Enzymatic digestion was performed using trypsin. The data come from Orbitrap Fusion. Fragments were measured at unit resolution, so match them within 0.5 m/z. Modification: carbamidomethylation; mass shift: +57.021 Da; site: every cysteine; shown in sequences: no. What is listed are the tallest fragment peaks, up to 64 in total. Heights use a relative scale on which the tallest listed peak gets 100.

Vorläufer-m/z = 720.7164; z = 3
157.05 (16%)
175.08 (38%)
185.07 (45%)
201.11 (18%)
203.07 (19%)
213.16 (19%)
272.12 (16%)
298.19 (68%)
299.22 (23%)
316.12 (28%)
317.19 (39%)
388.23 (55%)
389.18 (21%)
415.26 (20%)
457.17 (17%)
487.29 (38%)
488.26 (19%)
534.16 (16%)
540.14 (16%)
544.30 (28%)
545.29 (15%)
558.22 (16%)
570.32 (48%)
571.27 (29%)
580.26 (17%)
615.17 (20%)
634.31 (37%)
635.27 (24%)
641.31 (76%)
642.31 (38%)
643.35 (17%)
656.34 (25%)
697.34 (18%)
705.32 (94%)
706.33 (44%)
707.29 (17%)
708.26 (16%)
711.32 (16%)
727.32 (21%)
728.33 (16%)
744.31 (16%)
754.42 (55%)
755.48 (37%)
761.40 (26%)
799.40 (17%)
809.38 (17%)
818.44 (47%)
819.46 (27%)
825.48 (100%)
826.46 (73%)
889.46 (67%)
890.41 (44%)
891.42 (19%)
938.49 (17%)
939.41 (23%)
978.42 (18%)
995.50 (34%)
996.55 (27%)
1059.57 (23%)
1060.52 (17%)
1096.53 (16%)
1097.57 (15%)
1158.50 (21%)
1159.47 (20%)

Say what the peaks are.
175.08 [y1 +R], 317.19 [y3 +AA], 388.23 [y4 +A], 487.29 [y5 +V], 634.31 [y6 +M[Oxidation]], 705.32 [y7 +A], 818.44 [y8 +L], 889.46 [y9 +A], 1059.57 [y11 +GI], 809.38 [y17 2+], 203.07 [b2 +TT], 316.12 [b3 +L], 415.26 [b4 +V], 544.30 [b5 +E], 641.31 [b6 +P], 1158.50 [b12], 157.05 [y1-H2O], 185.07 [b2-H2O], 298.19 [b3-H2O], 642.31 [b6 isotope], 706.33 [y7 isotope], 819.46 [y8 isotope], 890.41 [y9 isotope], 1060.52 [y11 isotope]

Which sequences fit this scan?
TTLVEPTSGNTGIALAM[Oxidation]VAAAR 99%

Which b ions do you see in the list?
b2, b3, b4, b5, b6 and b12.

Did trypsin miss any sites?
It has none.

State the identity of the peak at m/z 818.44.
m/z 818.44 = y8; the last 8 residues (LAMVAAAR), charge 1+.

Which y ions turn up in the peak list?
y1, y3, y4, y5, y6, y7, y8, y9, y11 and y17.